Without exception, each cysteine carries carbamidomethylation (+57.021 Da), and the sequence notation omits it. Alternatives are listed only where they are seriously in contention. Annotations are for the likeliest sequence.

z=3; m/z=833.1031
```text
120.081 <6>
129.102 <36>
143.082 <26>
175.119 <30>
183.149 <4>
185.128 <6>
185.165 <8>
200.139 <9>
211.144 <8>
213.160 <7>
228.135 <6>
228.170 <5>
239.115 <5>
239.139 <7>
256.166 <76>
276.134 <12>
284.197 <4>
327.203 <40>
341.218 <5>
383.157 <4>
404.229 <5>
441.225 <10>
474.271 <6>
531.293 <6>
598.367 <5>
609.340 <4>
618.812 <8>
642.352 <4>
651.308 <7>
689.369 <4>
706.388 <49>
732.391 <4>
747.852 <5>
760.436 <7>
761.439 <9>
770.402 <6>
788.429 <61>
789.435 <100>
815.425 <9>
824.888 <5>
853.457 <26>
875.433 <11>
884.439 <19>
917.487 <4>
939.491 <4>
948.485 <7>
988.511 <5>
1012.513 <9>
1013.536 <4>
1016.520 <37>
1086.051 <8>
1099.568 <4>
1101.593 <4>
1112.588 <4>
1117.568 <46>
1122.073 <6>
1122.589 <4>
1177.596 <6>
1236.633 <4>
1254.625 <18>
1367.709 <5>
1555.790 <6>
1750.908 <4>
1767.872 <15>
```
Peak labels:
imm F 120.08
b1 143.08
y1 175.12
LA internal 185.13
AK internal 200.14
a2 228.17
HT internal 239.12
b2 256.17
AFG internal 276.13
b3 327.20
FGAK internal 404.23
b4 474.27
b5 531.29
y5 609.34
y10-H2O++ 618.81
PDSTLH internal 651.31
y6 706.39
b14-H2O++ 732.39
y7 853.46
y15-H2O++ 875.43
y15++ 884.44
y16++ 948.49
y18++ 1012.51
y8 1016.52
y19++ 1086.05
y9 1117.57
y10 1254.63
y11 1367.71
y13 1555.79
y15 1767.87
Assignment: [+43.0058]-VLAFGAKPDSTLHTYFPSFLSR
Confidence: 99%
Next best: none
PTMs: carbamylation on the N-terminus
Molecular formula: C117H173N29O32
Matched intensity: 58%
Cleavages seen: 16 of 21
Species: Homo sapiens
Stretches of unproven order: P8-D9, S10-T11, S18-S21

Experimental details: The specimen is from Homo sapiens. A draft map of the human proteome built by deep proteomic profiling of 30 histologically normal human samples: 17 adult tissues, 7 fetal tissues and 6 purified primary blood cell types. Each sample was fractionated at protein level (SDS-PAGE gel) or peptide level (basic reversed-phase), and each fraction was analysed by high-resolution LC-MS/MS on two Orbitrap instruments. The proteins were cleaved with trypsin. The peptide ions were fragmented by HCD.